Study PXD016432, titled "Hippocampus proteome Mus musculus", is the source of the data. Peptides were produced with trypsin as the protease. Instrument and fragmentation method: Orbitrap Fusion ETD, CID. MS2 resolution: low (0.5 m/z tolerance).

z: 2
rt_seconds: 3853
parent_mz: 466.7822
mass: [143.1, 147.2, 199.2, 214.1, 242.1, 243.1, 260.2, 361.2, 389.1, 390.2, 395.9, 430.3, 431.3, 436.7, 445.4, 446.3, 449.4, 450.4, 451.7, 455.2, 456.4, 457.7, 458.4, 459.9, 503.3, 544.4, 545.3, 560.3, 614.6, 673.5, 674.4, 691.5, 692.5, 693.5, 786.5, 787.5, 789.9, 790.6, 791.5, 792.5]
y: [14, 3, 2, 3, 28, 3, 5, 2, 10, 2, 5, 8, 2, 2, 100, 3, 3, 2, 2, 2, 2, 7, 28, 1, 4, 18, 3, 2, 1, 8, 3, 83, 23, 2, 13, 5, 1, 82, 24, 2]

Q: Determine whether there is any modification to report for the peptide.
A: Yes, the following: carbamylation on the N-terminus.

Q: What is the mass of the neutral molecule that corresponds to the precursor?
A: Using (m/z − 1.00728) × 2, the mass is 931.550 Da.

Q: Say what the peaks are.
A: 147.2 = y1 +K, 260.2 = y2 +L, 430.3 = y4 +GL, 544.4 = y5 +N, 691.5 = y6 +F, 790.6 = y7 +V, 395.9 = y7^2, 143.1 = b1 +[Carbamyl]-V, 242.1 = b2 +V, 389.1 = b3 +F, 503.3 = b4 +N, 560.3 = b5 +G, 673.5 = b6 +L, 786.5 = b7 +L, 214.1 = a2, 361.2 = a3, 390.2 = b3 M+1, 431.3 = y4 M+1, 545.3 = y5 M+1, 692.5 = y6 M+1, 787.5 = b7 M+1, 791.5 = y7 M+1

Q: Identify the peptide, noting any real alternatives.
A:
* [Carbamyl]-VVFNGLLK [fairly high]

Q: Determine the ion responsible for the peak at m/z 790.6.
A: At m/z 790.6: y7, corresponding to the last 7 residues (VFNGLLK), charge 1+.

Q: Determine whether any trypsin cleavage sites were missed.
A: None present.

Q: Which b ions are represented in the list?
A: b1, b2, b3, b4, b5, b6 and b7.